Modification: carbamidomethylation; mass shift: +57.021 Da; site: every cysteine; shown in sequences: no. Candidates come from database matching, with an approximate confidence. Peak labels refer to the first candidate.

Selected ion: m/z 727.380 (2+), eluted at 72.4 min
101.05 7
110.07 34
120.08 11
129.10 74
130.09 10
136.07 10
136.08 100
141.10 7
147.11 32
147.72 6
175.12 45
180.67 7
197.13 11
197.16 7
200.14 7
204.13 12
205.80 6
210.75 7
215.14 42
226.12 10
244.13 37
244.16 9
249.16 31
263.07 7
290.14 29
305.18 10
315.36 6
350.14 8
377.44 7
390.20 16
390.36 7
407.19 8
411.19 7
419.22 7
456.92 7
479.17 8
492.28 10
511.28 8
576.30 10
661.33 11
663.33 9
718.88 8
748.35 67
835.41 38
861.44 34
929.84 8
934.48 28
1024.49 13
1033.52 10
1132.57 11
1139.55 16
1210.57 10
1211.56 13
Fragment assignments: 136.08 Y immonium; 129.10 y1-H2O; 835.41 y9; 244.13 b3; 147.11 y1; 934.48 y10; 390.20 y4; 204.13 y2; 226.12 b3-H2O; 130.09 y1-NH3; 576.30 y6; 407.19 b4
Sequences that fit:
1. SGVYLVSATSVGEGK (99%)
Modifications: none; Formula: C63H104N16O23; Calculated mass: 1452.7460 Da; Matched intensity: 39%; Cleavages seen: 8 of 14; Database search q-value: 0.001; From protein: SLC3A1 (MEDL_23333, A0A8S3RII7); Protein positions: 4-18; Organism: Mytilus edulis; Stretches of unproven order: S1-V3, S7-T9, S10-V11, G12-E13

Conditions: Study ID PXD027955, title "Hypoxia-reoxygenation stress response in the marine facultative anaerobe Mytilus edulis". Species sampled: Mytilus edulis. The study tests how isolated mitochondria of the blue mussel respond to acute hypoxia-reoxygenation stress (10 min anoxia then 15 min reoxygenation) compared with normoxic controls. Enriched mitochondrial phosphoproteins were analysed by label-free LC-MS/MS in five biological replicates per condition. Sample conditions: material: digestive gland mitochondria; extract: phosphoprotein enrichment; treatment: normoxic control. Proteins were digested with trypsin. MS instrument: Q Exactive.